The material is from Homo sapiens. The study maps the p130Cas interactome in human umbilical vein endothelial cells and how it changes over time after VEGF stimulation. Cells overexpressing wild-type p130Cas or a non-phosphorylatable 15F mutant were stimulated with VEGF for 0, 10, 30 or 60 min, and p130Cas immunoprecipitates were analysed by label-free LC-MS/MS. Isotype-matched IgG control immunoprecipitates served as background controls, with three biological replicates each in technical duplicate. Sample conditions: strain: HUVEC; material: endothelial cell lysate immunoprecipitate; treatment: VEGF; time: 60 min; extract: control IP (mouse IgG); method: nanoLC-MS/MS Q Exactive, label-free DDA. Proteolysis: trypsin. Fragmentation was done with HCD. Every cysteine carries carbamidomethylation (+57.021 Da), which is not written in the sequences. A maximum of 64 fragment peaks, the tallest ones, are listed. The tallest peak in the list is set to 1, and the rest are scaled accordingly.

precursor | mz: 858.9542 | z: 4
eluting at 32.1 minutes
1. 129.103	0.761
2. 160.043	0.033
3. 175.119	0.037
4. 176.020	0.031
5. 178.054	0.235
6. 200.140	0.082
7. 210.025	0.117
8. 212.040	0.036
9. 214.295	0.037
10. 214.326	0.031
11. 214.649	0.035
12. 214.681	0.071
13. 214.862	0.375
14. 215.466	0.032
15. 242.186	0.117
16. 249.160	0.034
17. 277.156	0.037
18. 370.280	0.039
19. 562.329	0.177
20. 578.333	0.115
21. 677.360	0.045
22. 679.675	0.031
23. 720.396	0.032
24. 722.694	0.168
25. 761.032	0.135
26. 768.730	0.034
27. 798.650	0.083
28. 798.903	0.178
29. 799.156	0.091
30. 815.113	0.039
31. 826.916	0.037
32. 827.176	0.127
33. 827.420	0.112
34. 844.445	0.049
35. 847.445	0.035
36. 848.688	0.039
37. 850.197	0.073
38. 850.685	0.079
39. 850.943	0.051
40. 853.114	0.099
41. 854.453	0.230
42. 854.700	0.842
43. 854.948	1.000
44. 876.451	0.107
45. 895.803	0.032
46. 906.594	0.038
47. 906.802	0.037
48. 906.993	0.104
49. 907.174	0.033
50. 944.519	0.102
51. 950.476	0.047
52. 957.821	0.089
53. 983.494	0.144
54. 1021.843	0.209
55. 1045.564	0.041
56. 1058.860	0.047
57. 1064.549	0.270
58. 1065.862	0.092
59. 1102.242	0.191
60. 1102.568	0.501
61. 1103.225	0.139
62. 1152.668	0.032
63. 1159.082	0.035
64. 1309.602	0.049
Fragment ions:
175.119: y1
200.140: int. KA
242.186: b2
370.280: b3
562.329: y5
677.360: y6
679.675: y17³⁺
722.694: y18³⁺
761.032: y19³⁺
798.650: y27⁴⁺
798.903: y27⁴⁺ iso1
799.156: y27⁴⁺ iso2
853.114: b21³⁺
854.453: precursor-H2O⁴⁺
854.700: precursor-NH3⁴⁺
854.948: precursor-NH3⁴⁺ iso1
876.451: y8
895.803: b22³⁺
950.476: y24³⁺
957.821: b24³⁺
983.494: y25³⁺
1021.843: y26³⁺
1064.549: y27³⁺
1102.242: y28³⁺
1102.568: y28³⁺ iso1
What it could be: {"KLKDVLLQVDDERRNAEQYKDQADKASTR": "fairly high, 90%"}
Elemental formula: C144H242N46O51
Theoretical neutral mass: 3431.7757 Da
Precursor error: +3.5 ppm
From protein: Myosin-9 (MYH9, P35579)
Organism: Homo sapiens
Measured neutral mass: 3431.788 Da
Stretches of unproven order: L6-D10, R13-D21, K25-T28